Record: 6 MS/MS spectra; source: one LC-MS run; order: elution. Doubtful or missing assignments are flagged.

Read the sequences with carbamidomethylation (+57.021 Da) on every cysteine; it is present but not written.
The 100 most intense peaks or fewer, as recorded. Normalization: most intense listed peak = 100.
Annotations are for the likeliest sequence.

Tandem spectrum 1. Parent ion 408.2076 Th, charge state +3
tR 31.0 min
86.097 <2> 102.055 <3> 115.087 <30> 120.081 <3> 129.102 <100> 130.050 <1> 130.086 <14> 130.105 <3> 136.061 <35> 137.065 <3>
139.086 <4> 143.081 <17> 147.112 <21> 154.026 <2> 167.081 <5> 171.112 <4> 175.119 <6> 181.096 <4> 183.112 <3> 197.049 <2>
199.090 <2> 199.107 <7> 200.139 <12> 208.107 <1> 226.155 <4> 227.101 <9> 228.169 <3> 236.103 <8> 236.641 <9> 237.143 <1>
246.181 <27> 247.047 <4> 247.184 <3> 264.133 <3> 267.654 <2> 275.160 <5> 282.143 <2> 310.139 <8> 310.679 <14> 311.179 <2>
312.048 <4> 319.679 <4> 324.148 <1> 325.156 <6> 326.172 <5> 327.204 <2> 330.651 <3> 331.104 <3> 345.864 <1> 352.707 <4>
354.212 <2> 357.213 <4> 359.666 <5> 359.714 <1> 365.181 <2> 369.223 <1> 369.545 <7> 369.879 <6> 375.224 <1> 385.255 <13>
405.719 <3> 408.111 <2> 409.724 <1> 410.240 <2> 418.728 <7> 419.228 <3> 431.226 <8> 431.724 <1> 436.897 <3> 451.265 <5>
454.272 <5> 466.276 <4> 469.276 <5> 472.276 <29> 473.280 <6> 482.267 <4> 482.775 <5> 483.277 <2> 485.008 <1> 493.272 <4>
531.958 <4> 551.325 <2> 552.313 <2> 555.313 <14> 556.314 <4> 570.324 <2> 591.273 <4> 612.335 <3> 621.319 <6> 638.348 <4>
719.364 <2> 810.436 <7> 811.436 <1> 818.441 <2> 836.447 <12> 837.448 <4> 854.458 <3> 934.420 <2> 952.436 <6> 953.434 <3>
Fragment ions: 147.112 (y(1)) | 246.181 (y(2)) | 375.224 (y(3)) | 472.276 (y(4)) | 236.641 (y(4)++) | 952.436 (y(8)) | 143.081 (b(2)) | 469.276 (b(5)) | 570.324 (b(6)) | 129.102 (y(1)-H2O) | 130.086 (y(1)-NH3) | 228.169 (y(2)-H2O) | 357.213 (y(3)-H2O) | 555.313 (y(5)-H3PO4) | 854.458 (y(8)-H3PO4) | 934.420 (y(8)-H2O) | 451.265 (b(5)-H2O) | 552.313 (b(6)-H2O) | 115.087 (a(2)) | 326.172 (internal-PEV) | 327.204 (internal-KPT) | 102.055 (imm(E)) | 130.105 (y(1)-H2O isotope) | 237.143 (y(4)++ isotope) | 247.184 (y(2) isotope) | 473.280 (y(4) isotope) | 556.314 (y(5)-H3PO4 isotope) | 953.434 (y(8) isotope)
Best match: AAKPTTT(+79.97)PEVK (secure)
Mods: phosphorylation on T7 | Elemental formula: C50H88N13O20P | Share of listed intensity explained: 50% | Cleavages seen: 8 of 10 | Residues whose order the peaks leave open: P4-T5

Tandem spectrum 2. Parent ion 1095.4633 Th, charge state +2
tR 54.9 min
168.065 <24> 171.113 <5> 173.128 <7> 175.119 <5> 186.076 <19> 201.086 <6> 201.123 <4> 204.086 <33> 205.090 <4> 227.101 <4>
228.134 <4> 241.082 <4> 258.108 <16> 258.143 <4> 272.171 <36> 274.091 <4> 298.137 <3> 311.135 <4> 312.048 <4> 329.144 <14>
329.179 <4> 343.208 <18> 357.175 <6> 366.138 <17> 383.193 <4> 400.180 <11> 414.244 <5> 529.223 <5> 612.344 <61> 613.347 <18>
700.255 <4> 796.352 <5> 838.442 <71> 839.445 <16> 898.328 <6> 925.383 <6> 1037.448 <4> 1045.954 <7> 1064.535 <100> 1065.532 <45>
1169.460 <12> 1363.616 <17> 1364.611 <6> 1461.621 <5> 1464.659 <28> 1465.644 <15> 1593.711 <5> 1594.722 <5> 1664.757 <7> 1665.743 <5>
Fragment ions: 175.119 (y(1)) | 272.171 (y(2)) | 343.208 (y(3)) | 414.244 (y(4)) | 612.344 (y(6)) | 838.442 (y(8)) | 1064.535 (y(10)) | 171.113 (b(2)) | 228.134 (b(3)) | 357.175 (b(4)) | 1363.616 (y(13)-H3PO4) | 1464.659 (y(14)-H3PO4) | 1593.711 (y(15)-H3PO4) | 329.179 (a(4)) | 201.086 (internal-EA) | 227.101 (internal-PE) | 258.108 (internal-AGE) | 329.144 (internal-AGEA) | 613.347 (y(6) isotope) | 839.445 (y(8) isotope) | 1065.532 (y(10) isotope) | 1364.611 (y(13)-H3PO4 isotope) | 1594.722 (y(15)-H3PO4 isotope)
Best match: VAGEAAETDS(+79.97)DPEPEPTAAPR (probable); VAGEAAET(+79.97)DSDPEPEPTAAPR (outside chance)
Mods: phosphorylation on S10 | Elemental formula: C87H137N24O40P | Share of listed intensity explained: 69% | Cleavages seen: 10 of 20 | Species: Macaca mulatta | Residues whose order the peaks leave open: V1-A2, A5-D11, P12-E13, P14-E15, P16-T17

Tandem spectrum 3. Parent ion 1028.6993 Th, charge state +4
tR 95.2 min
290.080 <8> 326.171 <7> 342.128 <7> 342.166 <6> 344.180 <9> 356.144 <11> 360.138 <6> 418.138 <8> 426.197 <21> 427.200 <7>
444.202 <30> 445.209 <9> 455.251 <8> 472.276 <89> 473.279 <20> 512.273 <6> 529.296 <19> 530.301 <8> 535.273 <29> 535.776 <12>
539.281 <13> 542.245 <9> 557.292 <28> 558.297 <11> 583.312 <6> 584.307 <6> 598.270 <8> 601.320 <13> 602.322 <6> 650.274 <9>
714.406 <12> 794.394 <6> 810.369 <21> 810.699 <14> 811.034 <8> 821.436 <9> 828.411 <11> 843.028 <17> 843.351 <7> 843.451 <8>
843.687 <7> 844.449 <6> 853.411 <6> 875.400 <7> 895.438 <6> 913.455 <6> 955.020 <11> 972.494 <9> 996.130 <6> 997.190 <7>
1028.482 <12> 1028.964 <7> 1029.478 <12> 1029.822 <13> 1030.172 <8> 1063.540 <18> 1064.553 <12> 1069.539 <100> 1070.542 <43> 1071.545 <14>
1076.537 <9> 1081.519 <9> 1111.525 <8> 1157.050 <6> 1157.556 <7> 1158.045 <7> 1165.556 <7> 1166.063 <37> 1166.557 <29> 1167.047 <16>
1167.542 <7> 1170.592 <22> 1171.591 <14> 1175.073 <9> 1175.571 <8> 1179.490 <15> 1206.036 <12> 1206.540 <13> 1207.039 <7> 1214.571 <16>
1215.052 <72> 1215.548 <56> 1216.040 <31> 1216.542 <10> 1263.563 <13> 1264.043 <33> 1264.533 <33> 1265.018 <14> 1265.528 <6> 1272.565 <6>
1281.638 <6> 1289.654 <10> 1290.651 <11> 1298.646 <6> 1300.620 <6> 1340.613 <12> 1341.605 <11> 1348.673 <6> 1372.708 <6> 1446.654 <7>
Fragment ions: 472.276 (y(4)) | 601.320 (y(5)) | 714.406 (y(6)) | 843.451 (y(7)) | 972.494 (y(8)) | 1069.539 (y(9)) | 535.273 (y(9)++) | 1170.592 (y(10)) | 1298.646 (y(11)) | 360.138 (b(3)) | 913.455 (b(9)) | 455.251 (y(4)-NH3) | 583.312 (y(5)-H2O) | 1281.638 (y(11)-NH3) | 1272.565 (y(23)-H2O++) | 342.128 (b(3)-H2O) | 542.245 (b(5)-H2O) | 895.438 (b(9)-H2O) | 1111.525 (b(11)-H3PO4) | 326.171 (internal-EPV) | 356.144 (internal-PEE) | 418.138 (internal-CEQ) | 598.270 (internal-PEELE) | 473.279 (y(4) isotope) | 535.776 (y(9)++ isotope) | 602.322 (y(5) isotope) | 844.449 (y(7) isotope) | 1070.542 (y(9) isotope) | 1071.545 (y(9) 2nd isotope) | 1171.591 (y(10) isotope)
Best match: ETEVTKGPAES(+79.97)PDEGITTTEGEGECEQTPEELEPVEK (probable)
Mods: phosphorylation on S11 | Elemental formula: C166H264N41O76PS | Share of listed intensity explained: 34% | Cleavages seen: 10 of 36 | Residues whose order the peaks leave open: E1-E3, V4-A9, E10-E26, P34-K37

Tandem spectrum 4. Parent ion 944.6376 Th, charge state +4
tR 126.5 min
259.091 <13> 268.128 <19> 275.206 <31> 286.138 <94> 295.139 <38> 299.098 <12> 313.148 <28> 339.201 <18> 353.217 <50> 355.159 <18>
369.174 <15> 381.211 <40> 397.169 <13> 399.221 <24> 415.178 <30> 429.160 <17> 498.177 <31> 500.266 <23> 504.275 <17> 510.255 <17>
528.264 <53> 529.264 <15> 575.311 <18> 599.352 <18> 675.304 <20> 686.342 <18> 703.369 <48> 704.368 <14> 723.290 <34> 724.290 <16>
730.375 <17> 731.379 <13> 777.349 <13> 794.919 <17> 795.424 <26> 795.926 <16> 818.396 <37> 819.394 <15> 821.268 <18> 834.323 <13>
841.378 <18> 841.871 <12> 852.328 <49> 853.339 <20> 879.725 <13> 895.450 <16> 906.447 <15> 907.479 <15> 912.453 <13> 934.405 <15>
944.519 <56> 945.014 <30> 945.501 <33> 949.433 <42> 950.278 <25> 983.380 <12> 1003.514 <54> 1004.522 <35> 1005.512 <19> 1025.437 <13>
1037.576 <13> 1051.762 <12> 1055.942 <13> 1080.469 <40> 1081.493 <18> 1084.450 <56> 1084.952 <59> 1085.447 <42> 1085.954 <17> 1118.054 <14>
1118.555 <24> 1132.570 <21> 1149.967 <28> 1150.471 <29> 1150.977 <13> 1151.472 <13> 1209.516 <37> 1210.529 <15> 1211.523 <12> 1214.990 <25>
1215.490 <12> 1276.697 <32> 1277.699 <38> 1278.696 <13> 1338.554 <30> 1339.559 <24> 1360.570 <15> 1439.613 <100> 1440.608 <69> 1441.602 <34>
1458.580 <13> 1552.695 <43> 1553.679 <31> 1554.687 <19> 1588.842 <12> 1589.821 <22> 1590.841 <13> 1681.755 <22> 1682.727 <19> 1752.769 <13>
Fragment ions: 275.206 (y(2)) | 504.275 (y(4)) | 575.311 (y(5)) | 703.369 (y(6)) | 818.396 (y(7)) | 949.433 (y(8)) | 1080.469 (y(9)) | 1209.516 (y(10)) | 1338.554 (y(11)) | 1439.613 (y(12)) | 1552.695 (y(13)) | 1681.755 (y(14)) | 1752.769 (y(15)) | 1055.942 (y(18)++) | 1084.450 (y(19)++) | 1149.967 (y(20)++) | 286.138 (b(3)) | 399.221 (b(4)) | 528.264 (b(5)) | 841.378 (b(8)) | 686.342 (y(6)-NH3) | 268.128 (b(3)-H2O) | 381.211 (b(4)-H2O) | 510.255 (b(5)-H2O) | 1025.437 (b(10)-H3PO4) | 500.266 (a(5)) | 259.091 (internal-EE) | 355.159 (internal-PQE) | 429.160 (internal-PDTD) | 529.264 (b(5) isotope) | 704.368 (y(6) isotope) | 819.394 (y(7) isotope) | 1084.952 (y(19)++ isotope) | 1085.447 (y(19)++ 2nd isotope) | 1085.954 (y(19)++ 3rd isotope) | 1150.471 (y(20)++ isotope) | 1150.977 (y(20)++ 2nd isotope) | 1151.472 (y(20)++ 3rd isotope) | 1210.529 (y(10) isotope) | 1211.523 (y(10) 2nd isotope) | 1339.559 (y(11) isotope) | 1440.608 (y(12) isotope) | 1441.602 (y(12) 2nd isotope)
Best match: EGVIEPDTDS(+79.97)PQEMGDENAEITEEMMDQANDKK (favoured); EGVIEPDT(+79.97)DSPQEMGDENAEITEEMMDQANDKK (outside chance)

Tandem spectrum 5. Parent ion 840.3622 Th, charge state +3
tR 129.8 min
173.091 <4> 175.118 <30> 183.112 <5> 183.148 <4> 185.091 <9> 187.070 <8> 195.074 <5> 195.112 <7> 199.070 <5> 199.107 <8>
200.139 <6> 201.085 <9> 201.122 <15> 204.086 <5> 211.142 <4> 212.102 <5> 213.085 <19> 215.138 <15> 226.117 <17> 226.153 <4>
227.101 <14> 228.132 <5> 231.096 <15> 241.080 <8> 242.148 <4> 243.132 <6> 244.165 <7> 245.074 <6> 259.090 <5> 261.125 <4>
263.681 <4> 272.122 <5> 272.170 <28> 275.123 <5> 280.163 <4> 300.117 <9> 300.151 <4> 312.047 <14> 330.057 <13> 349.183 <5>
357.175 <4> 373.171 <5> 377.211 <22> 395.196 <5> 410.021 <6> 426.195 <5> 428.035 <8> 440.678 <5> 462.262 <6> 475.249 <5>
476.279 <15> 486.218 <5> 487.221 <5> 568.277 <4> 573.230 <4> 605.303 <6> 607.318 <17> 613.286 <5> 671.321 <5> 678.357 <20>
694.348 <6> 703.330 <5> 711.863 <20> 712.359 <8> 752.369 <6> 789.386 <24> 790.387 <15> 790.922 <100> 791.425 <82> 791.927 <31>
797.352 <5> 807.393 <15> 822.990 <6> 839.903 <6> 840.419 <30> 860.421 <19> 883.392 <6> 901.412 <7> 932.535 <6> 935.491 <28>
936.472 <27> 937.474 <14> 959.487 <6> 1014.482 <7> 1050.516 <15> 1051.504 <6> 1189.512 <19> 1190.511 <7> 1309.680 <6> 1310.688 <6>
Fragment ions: 175.118 (y(1)) | 377.211 (y(3)) | 476.279 (y(4)) | 607.318 (y(5)) | 678.357 (y(6)) | 807.393 (y(7)) | 243.132 (b(2)) | 901.412 (b(8)) | 1014.482 (b(9)) | 789.386 (y(7)-H2O) | 395.196 (y(7)-H2O++) | 883.392 (b(8)-H2O) | 215.138 (a(2)) | 300.151 (internal-ELG) | 790.387 (y(7)-H2O isotope)
Best match: ELTEELGELEAS(+79.97)SDEEAMVTTR (uncertain); ELTEELGELEASS(+79.97)DEEAMVTTR (uncertain)
Species: Macaca mulatta

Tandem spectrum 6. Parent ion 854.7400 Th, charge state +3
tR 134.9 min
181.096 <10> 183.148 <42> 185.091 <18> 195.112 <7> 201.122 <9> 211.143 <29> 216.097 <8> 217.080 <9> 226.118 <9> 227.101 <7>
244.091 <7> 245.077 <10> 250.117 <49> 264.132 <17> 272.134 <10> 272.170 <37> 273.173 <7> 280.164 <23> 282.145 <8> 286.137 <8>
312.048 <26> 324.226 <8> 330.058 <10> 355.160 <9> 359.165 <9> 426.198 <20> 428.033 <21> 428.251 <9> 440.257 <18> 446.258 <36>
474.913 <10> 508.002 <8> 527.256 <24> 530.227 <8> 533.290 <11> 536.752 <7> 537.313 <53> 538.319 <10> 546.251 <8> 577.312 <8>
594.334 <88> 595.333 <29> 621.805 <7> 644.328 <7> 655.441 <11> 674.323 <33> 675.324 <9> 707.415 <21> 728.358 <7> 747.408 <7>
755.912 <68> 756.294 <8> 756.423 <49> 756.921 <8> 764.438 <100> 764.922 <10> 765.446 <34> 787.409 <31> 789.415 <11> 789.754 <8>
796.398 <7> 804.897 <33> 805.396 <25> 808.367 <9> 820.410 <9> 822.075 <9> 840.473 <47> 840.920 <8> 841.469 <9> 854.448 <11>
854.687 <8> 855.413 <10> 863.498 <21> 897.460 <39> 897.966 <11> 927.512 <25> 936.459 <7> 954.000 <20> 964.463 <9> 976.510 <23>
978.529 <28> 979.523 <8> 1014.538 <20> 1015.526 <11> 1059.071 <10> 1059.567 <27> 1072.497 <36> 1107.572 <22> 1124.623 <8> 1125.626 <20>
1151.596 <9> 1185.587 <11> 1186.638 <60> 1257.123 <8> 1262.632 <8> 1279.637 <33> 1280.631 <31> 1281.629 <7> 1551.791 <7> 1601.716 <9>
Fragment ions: 446.258 (y(4)) | 533.290 (y(5)) | 840.473 (y(8)) | 927.512 (y(9)) | 1014.538 (y(10)) | 1151.596 (y(11)) | 1551.791 (y(15)) | 840.920 (y(16)++) | 897.460 (y(17)++) | 954.000 (y(18)++) | 1059.071 (y(20)++) | 428.251 (y(4)-H2O) | 1262.632 (y(12)-H2O) | 181.096 (b(2)-H3PO4) | 822.075 (precursor-H3PO4+++) | 841.469 (y(8) isotope) | 897.966 (y(17)++ isotope)
Best match: T(+79.97)PS(+79.97)PLILEGTIEHSSPPLSPTTK (secure)
Mods: phosphorylation on T1 and phosphorylation on S3 | Elemental formula: C107H178N26O42P2 | Share of listed intensity explained: 15% | Cleavages seen: 11 of 22 | Residues whose order the peaks leave open: T1-S3, P4-L5, G9-E12, P16-L18, P20-K23

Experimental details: The study covers Macaca mulatta and Rattus norvegicus. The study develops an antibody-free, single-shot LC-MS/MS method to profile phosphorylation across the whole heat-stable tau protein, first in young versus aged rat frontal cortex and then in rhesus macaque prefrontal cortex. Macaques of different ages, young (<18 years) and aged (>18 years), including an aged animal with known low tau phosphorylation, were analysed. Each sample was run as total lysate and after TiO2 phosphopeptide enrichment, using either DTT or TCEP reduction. Sample details: material: dorsolateral prefrontal cortex; time: 28.6 years of age; age group: aged; extract: heat-stable fraction, TiO2 phosphopeptide enrichment. Cleavage enzyme: trypsin. The mass spectrometer was Q Exactive.